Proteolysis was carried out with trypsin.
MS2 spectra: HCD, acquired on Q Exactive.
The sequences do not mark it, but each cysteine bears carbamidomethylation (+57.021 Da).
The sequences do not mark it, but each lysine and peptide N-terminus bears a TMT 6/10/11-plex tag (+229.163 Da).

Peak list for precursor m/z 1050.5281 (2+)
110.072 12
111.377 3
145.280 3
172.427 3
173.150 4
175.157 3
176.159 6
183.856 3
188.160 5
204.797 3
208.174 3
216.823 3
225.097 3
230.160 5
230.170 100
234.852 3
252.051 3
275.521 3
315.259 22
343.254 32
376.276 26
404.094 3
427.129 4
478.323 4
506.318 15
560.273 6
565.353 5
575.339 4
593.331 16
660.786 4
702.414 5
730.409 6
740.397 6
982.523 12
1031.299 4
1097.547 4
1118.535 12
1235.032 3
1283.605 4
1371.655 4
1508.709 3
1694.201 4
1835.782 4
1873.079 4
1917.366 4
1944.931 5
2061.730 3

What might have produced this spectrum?
1. IYSHSGEDIEFGCK | 99%

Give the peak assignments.
H immonium 110.072, SH internal 225.097, cleaved tag 230.170, a_1 315.259, b_1 343.254, y_1 376.276, a_2 478.323, b_2 506.318, a_3 565.353, b_3-H2O 575.339, y_3 593.331, a_4 702.414, b_4 730.409, y_4 740.397, y_6 982.523, y_7 1097.547, b_8 1118.535, y_9 1283.605

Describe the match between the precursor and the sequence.
The theoretical value, m/z 1050.5272, yields a relative error of +0.8 ppm.

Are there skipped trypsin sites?
Zero.